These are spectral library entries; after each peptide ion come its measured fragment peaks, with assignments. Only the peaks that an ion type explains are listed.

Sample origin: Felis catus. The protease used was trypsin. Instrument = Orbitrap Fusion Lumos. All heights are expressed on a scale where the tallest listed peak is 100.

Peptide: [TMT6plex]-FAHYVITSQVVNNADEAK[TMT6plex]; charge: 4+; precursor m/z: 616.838
101.071	9	Imm-Q
110.071	17	Imm-H
120.081	8	Imm-F
136.076	33	Imm-Y
229.093	11	int. NN
230.170	33	intact tag
293.171	35	b3++
374.703	79	b4++
376.276	73	y1
424.237	100	b5++
447.313	72	y2
448.276	21	b2
480.779	61	b6++
522.298	37	b7-H2O++
531.304	34	b7++
558.345	32	y3-H2O
565.814	17	b8-H2O++
574.823	18	b8++
576.356	48	y3
585.335	64	b3
629.844	53	b9-H2O++
638.848	36	b9++
673.371	6	y4-H2O
688.383	26	b10++
691.383	82	y4
748.398	30	b4
762.421	20	y5
847.467	35	b5
876.463	9	y6
960.549	21	b6
973.480	6	y7-NH3
990.505	8	y7
How sure: confident, 99%

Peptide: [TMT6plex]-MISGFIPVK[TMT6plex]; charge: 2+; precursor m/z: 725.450
120.081	5	Imm-F
201.123	1	int. IS
211.144	1	int. IP
230.170	52	intact tag
292.130	3	int. SGF
333.216	19	a1
359.250	1	y1-NH3
361.211	42	b1
376.276	40	y1
405.214	3	int. ISGF
446.301	7	a2
474.295	19	b2
475.345	5	y2
533.335	2	a3
554.387	1	y3-H2O
561.328	12	b3
572.398	100	y3
590.354	1	a4
600.338	2	b4-H2O
618.349	27	b4
685.481	13	y4
716.447	2	prec-H2O++
737.423	34	a5
765.417	68	b5
832.553	2	y5
850.506	11	a6
878.501	43	b6
889.572	5	y6
975.556	2	b7
976.603	14	y7
1074.622	5	b8
1089.687	8	y8
How sure: confident, 99%

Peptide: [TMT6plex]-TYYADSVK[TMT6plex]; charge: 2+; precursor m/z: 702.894
136.076	5	Imm-Y
230.170	100	intact tag
303.224	7	a1
331.218	17	b1
376.276	39	y1
466.287	6	a2
475.344	4	y2
494.282	16	b2
562.377	30	y3
629.350	5	a3
657.346	11	b3
677.404	7	y4
728.382	7	b4
748.441	10	y5
843.410	24	b5
911.504	7	y6
930.443	8	b6
1074.568	8	y7
How sure: confident, 99%

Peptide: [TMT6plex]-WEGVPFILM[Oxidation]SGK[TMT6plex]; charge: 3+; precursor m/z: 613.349
230.170	21	intact tag
325.181	7	y4-H2O++
433.298	36	y2
520.330	69	y3
545.293	8	b2
602.314	32	b3
603.368	39	y4-CH4SO
667.364	24	y4
673.387	31	a4
701.383	100	b4
716.452	25	y5-CH4SO
798.435	10	b5
917.510	10	a6
945.504	63	b6
1058.590	13	b7
How sure: confident, 99%

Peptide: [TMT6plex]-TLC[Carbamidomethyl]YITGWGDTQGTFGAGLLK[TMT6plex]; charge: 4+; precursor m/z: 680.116
120.081	24	Imm-F
133.043	5	Imm-C(cam)
136.076	39	Imm-Y
159.091	48	Imm-W
186.087	5	int. QG
230.170	27	intact tag
244.107	6	int. GW
331.218	11	b1
376.276	96	y1
444.302	23	b2
489.360	100	y2
602.444	20	y3
604.333	72	b3
659.466	54	y4
730.502	11	y5
739.401	23	a4
767.396	86	b4
787.524	25	y6
852.488	9	a5
880.481	26	b5
934.593	17	y7
981.529	24	b6
1020.530	7	b7-H2O
1038.550	28	b7
1092.659	9	y9
How sure: confident, 99%